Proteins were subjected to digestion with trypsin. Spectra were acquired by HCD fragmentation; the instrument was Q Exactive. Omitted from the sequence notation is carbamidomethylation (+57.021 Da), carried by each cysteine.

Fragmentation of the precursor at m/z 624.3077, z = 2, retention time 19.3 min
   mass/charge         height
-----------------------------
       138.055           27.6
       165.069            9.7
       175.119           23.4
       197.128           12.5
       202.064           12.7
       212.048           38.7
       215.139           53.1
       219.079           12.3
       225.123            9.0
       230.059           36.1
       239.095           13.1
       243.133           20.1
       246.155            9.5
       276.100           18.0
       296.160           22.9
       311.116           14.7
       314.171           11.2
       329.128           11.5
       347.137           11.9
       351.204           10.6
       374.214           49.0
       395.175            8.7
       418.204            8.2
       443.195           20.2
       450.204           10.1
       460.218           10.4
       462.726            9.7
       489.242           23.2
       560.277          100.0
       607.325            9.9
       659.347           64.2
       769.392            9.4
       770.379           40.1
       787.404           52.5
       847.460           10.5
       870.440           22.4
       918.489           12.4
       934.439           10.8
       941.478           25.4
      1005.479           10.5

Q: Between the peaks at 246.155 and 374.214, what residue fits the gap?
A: The gap comes to 128.059. The residue that fits is glutamine (Q), residue mass 128.059.

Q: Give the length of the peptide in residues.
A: 11 amino acid residues.

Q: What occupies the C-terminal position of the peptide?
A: R, that is, arginine.

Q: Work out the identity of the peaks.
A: 560.277 y5, 659.347 y6, 215.139 a2, 787.404 y7, 374.214 y3, 770.379 y7-NH3, 941.478 y9-CH4SO, 175.119 y1, 489.242 y4, 296.160 b3-H2O, 870.440 y8-CH4SO, 443.195 b4-H2O, 243.133 b2, 276.100 internal M(ox)Q, 219.079 internal AM(ox), 347.137 internal AM(ox)Q, 314.171 b3, 934.439 y8, 1005.479 y9, 460.218 internal LAM(ox)Q, 246.155 y2, 769.392 y7-H2O, 225.123 b2-H2O

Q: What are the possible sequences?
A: ELAM(ox)QVADQAR (prob. 99%)

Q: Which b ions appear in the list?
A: b2 and b3.